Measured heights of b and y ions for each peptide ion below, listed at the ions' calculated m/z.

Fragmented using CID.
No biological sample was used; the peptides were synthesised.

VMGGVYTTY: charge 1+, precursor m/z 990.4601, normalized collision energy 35
283.129	4	y2
345.159	9	b4
384.177	4	y3
444.228	30	b5
547.240	43	y4
607.291	100	b6
646.308	15	y5
703.330	7	y6
708.339	57	b7
760.351	35	y7
809.386	91	b8
891.392	9	y8

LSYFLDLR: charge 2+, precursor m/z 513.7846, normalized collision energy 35
175.119	6	y1
201.123	20	b2
288.203	55	y2
364.187	9	b3
403.230	28	y3
413.727	50	y6 2+
457.243	14	y7 2+
624.339	9	b5
663.382	62	y5
739.366	15	b6
826.446	100	y6
852.450	3	b7
913.478	19	y7

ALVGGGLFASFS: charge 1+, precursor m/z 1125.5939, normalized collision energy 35
558.256	8	y5
568.345	15	b7
671.340	28	y6
715.414	38	b8
728.361	4	y7
785.383	12	y8
786.451	53	b9
842.404	32	y9
873.483	72	b10
941.473	24	y10
1020.551	100	b11
1054.557	1	y11

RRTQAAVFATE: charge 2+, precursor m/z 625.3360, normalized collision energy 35
249.108	26	y2
307.180	5	b5 2+
313.210	7	b2
320.145	13	y3
342.699	26	b6 2+
392.233	44	b7 2+
414.257	3	b3
465.767	64	b8 2+
467.214	6	y4
501.286	100	b9 2+
542.316	44	b4
547.285	4	y10 2+
551.809	88	b10 2+
566.282	5	y5
613.353	9	b5
637.319	1	y6
684.390	7	b6
708.356	11	y7
783.458	12	b7
836.415	4	y8
930.527	6	b8
937.463	2	y9
1001.564	9	b9
1093.564	8	y10

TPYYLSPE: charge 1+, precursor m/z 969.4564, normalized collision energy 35
332.145	3	y3
362.171	6	b3
525.234	22	b4
608.293	7	y5
638.318	45	b5
725.350	100	b6
771.356	4	y6
822.403	2	b7

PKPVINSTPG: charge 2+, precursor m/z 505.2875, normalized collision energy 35
173.092	58	y2
226.155	15	b2
274.140	4	y3
325.205	1	b6 2+
361.172	1	y4
419.245	2	b8 2+
422.276	6	b4
456.761	2	y9 2+
467.771	14	b9 2+
475.215	7	y5
535.360	13	b5
588.299	5	y6
649.403	8	b6
736.435	5	b7
784.420	24	y8
837.483	100	b8